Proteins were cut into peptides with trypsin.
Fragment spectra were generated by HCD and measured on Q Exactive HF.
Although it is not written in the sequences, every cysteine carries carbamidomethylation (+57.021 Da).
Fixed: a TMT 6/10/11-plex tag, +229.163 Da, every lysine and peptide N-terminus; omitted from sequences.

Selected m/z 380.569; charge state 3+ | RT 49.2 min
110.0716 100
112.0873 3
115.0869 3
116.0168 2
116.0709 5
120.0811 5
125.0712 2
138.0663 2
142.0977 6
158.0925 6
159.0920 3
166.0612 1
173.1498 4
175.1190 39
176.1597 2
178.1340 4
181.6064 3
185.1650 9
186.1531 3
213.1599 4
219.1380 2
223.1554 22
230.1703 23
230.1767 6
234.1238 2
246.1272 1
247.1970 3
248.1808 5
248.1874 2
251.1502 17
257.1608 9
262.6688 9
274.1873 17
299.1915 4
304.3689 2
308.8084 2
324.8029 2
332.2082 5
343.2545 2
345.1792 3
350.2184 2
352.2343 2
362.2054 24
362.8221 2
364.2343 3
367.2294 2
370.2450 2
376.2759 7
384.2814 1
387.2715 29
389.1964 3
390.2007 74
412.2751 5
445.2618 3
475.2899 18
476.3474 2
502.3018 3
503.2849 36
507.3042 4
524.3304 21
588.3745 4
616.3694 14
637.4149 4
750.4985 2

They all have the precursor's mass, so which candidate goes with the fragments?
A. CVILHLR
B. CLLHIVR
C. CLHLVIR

B, i.e. CLLHIVR. Matched b and y ions: 3 for A, 10 for B and 6 for C.

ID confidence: almost certain
Marked peaks:
110.0716 → imm H
390.2007 → b1
175.1190 → y1
503.2849 → b2
387.2715 → y3
362.2054 → a1
230.1703 → cleaved tag
223.1554 → LH-CO internal
524.3304 → y4
475.2899 → a2
251.1502 → LH internal
274.1873 → y2
616.3694 → b3
185.1650 → IV-CO internal
262.6688 → y4 2+
257.1608 → y2-NH3
158.0925 → y1-NH3
588.3745 → a3
637.4149 → y5
507.3042 → y4-NH3
213.1599 → IV internal
364.2343 → LLH internal
112.0873 → imm R-NH3
370.2450 → y3-NH3
750.4985 → y6
350.2184 → HIV internal